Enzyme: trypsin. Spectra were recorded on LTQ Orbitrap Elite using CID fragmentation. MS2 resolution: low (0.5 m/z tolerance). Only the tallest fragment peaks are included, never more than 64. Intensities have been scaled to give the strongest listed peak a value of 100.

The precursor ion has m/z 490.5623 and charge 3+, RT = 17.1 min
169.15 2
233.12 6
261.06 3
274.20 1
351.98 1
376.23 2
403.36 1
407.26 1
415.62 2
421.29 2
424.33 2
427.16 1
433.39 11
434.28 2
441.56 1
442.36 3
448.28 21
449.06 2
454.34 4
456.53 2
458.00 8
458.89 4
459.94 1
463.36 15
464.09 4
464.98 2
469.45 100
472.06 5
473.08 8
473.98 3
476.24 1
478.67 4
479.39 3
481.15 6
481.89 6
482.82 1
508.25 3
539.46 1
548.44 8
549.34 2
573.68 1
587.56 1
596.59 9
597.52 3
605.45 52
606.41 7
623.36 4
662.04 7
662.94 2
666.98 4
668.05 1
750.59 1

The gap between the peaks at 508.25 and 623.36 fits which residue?
The spacing of 115.11 matches aspartate (D), whose residue mass is 115.03.

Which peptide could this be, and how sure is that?
#1 M[Oxidation]LNTENKDSM[Oxidation]VR, probability 99%

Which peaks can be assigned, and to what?
233.12 a2+ | 261.06 b2+ | 433.39 y7++ | 448.28 a4+ | 473.08 b8-H2O++ or b8-NH3++ | 481.89 b8++ | 508.25 y4+ | 548.44 y9++ | 596.59 y10-H2O++ | 605.45 y10++ | 623.36 y5+ | 662.04 y11++